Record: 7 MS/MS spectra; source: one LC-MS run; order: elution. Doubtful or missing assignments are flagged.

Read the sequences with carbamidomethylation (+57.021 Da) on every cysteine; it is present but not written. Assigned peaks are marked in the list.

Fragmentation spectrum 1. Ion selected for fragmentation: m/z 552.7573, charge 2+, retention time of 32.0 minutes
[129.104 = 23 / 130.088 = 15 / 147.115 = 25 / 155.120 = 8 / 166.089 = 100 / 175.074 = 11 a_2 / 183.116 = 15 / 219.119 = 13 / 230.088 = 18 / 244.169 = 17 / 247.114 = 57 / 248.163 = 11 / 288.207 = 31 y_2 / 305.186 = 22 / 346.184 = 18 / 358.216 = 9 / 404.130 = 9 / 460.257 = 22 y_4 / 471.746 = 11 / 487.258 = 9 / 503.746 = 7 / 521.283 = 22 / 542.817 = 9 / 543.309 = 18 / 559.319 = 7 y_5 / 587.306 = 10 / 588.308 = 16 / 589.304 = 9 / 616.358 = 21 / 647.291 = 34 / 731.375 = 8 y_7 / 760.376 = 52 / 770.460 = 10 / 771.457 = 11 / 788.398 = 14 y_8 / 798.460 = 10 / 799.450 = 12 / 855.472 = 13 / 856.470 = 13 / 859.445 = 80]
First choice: DSNGDGVGDLR, 90%
Formula: C42H69N15O20
Bonds covered: 5 of 10
Apparently also in the isolation window: VM[Oxidation]VICENPK/2 at m/z 553.28, with y_1 147.115, y_2 244.169, b_2 247.114, b_3 346.184, y_4 487.258, y_5 647.291, y_6 760.376, y_7 859.445

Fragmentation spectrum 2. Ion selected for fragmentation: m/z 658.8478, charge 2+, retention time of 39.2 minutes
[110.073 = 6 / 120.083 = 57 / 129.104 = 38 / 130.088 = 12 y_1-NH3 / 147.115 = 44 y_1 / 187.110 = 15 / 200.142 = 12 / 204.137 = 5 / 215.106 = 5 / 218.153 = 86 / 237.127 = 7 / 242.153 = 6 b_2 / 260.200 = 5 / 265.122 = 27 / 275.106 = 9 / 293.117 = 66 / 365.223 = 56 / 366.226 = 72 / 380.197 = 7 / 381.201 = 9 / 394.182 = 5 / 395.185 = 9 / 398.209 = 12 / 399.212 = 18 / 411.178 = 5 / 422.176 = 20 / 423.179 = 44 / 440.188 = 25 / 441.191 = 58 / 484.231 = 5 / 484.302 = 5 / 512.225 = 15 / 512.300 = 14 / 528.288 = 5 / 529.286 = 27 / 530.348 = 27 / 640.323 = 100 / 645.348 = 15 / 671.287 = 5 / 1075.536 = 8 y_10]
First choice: IQEELDGITGNK, 45%; alternatively other, 55%

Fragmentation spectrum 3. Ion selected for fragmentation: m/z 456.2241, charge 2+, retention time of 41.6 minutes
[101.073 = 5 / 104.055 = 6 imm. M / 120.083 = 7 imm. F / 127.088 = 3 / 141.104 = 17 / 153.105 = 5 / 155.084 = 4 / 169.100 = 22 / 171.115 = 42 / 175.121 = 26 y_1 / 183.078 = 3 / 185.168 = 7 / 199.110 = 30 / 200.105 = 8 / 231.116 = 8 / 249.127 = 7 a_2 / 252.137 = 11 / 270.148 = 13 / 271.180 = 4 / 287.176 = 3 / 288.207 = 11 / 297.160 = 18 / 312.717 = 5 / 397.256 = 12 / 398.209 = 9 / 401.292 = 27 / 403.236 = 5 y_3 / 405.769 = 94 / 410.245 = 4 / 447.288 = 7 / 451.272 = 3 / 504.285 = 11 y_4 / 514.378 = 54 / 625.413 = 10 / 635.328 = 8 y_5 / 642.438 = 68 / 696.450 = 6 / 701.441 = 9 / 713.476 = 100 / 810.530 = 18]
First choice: EFMTLDR, 90%
Formula: C39H62N10O13S
Bonds covered: 4 of 6

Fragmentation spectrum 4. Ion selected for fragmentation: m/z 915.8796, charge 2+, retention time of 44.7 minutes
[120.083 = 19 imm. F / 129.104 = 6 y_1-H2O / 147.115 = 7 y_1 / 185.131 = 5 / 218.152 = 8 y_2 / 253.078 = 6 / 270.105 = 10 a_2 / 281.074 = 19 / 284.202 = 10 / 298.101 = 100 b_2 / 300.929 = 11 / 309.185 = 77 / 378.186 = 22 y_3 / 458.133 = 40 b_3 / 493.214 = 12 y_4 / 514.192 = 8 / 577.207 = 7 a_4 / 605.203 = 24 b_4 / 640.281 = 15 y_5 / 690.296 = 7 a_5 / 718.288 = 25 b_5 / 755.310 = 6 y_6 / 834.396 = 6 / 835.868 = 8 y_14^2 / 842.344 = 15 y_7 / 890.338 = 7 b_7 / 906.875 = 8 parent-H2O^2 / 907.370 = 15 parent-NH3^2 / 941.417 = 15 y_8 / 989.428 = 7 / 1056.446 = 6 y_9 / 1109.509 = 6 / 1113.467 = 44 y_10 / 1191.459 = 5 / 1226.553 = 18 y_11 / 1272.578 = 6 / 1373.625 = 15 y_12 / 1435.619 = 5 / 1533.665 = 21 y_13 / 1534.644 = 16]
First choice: CHCFIGDVSDFDCAK, 99%
Formula: C76H111N21O26S3
Bonds covered: 14 of 14
Apparently also in the isolation window: IAVIYYSSTGGNTQMAR/2 at m/z 916.47, with b_2 185.131, b_3 284.202, y_8 834.396, y_11 1109.509, y_12 1272.578

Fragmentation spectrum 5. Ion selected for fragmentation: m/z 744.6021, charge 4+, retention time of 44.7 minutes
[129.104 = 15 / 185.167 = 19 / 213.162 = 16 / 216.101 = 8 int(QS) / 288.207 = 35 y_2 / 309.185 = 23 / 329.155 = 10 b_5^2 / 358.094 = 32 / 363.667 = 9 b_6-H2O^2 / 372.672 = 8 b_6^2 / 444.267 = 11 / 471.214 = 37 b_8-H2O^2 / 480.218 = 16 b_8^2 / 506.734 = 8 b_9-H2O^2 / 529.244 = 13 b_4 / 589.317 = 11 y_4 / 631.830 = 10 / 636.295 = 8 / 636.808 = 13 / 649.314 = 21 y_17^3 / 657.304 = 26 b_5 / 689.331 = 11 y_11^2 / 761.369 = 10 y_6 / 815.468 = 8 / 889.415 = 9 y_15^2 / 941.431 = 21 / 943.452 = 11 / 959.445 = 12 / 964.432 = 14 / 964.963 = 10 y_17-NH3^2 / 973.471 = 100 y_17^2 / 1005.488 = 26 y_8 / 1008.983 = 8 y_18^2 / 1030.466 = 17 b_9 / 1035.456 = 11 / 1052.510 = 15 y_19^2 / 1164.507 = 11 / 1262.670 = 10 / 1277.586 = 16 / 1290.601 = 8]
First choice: RNEEQSQSAPASNQAEKDPFGDWDIR, 90%
Formula: C124H187N39O47
Bonds covered: 12 of 25

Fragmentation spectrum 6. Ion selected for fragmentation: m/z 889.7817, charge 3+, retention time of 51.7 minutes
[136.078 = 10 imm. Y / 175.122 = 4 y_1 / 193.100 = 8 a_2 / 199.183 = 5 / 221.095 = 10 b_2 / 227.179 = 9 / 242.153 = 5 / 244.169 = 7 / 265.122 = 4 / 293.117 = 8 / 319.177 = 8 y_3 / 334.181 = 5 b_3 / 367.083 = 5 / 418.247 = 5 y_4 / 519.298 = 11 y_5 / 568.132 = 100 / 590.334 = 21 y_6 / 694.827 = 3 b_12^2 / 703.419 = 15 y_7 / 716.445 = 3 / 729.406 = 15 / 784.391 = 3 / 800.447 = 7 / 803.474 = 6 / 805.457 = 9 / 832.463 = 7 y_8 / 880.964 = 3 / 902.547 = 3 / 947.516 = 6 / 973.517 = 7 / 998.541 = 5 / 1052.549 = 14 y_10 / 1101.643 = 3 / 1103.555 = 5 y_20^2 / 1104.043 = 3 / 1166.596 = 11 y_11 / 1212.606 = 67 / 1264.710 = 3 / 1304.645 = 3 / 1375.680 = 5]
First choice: GYIQTLQHAM[Oxidation]NDLNYGEIATVSGR, 99%
Formula: C114H179N33O39S
Bonds covered: 13 of 23
Apparently also in the isolation window: IIVSTYQAVSGAGISAIK/2 at m/z 889.52, with b_2 227.179, y_9 803.474, b_7 805.457, y_10 902.547, y_12 1101.643, y_13 1264.710

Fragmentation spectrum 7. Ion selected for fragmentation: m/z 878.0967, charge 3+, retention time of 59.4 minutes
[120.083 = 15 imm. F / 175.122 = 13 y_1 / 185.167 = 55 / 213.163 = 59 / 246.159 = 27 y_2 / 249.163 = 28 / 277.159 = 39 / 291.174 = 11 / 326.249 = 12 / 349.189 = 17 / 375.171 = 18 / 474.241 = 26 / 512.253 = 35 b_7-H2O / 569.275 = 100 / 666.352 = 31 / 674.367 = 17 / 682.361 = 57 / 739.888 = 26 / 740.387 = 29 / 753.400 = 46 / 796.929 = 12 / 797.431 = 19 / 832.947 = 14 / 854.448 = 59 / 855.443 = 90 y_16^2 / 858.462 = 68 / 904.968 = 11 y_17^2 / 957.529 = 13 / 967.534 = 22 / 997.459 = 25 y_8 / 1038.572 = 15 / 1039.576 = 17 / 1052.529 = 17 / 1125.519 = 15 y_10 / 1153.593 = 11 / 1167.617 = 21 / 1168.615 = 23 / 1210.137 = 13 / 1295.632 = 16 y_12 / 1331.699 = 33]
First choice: AGSTGGVYMVPAFVGLGAPHWDTDAR, 60%; alternatively other, 40%

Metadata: Sample conditions: material: bacterial cells; medium: meat simulation medium; time: exponential growth phase. Enzyme used for proteolysis: trypsin. Which instrument and fragmentation? Q Exactive HF-X and HCD.